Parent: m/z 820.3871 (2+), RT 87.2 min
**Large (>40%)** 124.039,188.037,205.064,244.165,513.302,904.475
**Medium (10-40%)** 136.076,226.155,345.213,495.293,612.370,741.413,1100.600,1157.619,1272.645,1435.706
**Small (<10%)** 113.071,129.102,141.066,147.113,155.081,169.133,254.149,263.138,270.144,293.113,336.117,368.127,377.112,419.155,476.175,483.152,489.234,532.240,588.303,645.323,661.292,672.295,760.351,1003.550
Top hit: GM[Oxidation]YDGPVYEVPATPK
P(correct): 99%
Calculated monoisotopic mass: 1638.7600 Da
Cleavages seen: 12 of 14
Stretches of unproven order: G1-M2, P11-A12
Explained peaks: y1 (147.11) | y2 (244.17) | y3 (345.21) | y5 (513.30) | y6 (612.37) | y7 (741.41) | y8 (904.48) | y9 (1003.55) | y10 (1100.60) | y11 (1157.62) | y12 (1272.65) | y13 (1435.71) | b2 (205.06) | b3 (368.13) | b4 (483.15) | y1-H2O (129.10) | y2-H2O (226.16) | y5-H2O (495.29) | b2-CH4SO (141.07) | b4-CH4SO (419.16) | b5-CH4SO (476.18) | b7-CH4SO (672.30) | int. GP (155.08) | int. GPV (254.15) | int. VY (263.14) | int. PAT (270.14) | int. YE (293.11) | int. YDG (336.12) | int. PVYE (489.23) | int. PVYEV (588.30) | imm. Y (136.08)

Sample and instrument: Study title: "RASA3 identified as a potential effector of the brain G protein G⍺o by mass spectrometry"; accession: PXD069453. Sample source (organism): Mus musculus. Protease: trypsin. The spectra were recorded on Q Exactive Plus.